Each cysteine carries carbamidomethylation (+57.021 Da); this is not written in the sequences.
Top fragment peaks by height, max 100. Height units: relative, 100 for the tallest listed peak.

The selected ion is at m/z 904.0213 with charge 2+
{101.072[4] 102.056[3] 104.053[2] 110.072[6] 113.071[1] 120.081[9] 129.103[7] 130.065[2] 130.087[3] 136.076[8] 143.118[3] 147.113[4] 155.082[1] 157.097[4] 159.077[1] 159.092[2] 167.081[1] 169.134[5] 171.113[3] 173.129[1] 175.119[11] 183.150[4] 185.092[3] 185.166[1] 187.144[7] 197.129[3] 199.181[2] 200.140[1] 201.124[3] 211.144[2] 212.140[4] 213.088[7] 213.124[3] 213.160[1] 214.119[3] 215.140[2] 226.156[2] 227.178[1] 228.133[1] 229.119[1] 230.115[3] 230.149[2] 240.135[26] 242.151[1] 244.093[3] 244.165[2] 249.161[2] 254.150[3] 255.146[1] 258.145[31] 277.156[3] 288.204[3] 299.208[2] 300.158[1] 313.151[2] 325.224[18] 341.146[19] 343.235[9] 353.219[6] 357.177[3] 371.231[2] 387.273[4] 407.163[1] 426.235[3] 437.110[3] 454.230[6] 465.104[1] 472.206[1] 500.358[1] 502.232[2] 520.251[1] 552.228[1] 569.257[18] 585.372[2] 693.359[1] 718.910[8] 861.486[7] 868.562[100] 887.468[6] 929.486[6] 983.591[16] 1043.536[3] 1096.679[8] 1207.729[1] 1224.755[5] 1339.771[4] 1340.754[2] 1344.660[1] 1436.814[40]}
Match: VGTIPDQLDPGTLIVIR 99%
Modified residues: none; Chemical formula: C81H139N21O25; Theoretical neutral mass: 1806.0251 Da; Intensity explained: 70%; Protein match: Galectin-8 (LGALS8, O00214); Protein positions: 20-36; Organism: Homo sapiens; Observed mass: 1806.028 Da; Order not shown by the fragments: V1-G2, D6-Q7, P10-L13
Assignments:
101.07	immonium Q
129.10	a2
155.08	internal PG
157.10	b2
159.08	internal GT
175.12	y1
183.15	internal IP-CO
185.09	internal PD-CO
185.17	internal IV-CO
187.14	internal TI-CO
197.13	internal TI-H2O
201.12	internal LD-CO
211.14	internal IP
213.09	internal PD
213.16	internal IV
215.14	internal TI
229.12	internal LD
230.15	a3
240.14	b3-H2O
242.15	internal QL
244.09	internal DQ
258.15	b3
288.20	y2
341.15	internal PDQ
343.24	a4
353.22	b4-H2O
357.18	internal DQL
371.23	b4
387.27	y3
454.23	internal IPDQ
472.21	internal DQLD
500.36	y4
569.26	internal PDQLD
693.36	b7-H2O
718.91	y13^2
868.56	y8
983.59	y9
1096.68	y10
1339.77	y12
1436.81	y13

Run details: Source species: Homo sapiens. Recorded for this sample: material: kidney tissue; method: LC-MS/MS, Q Exactive HF. Fragmentation = HCD.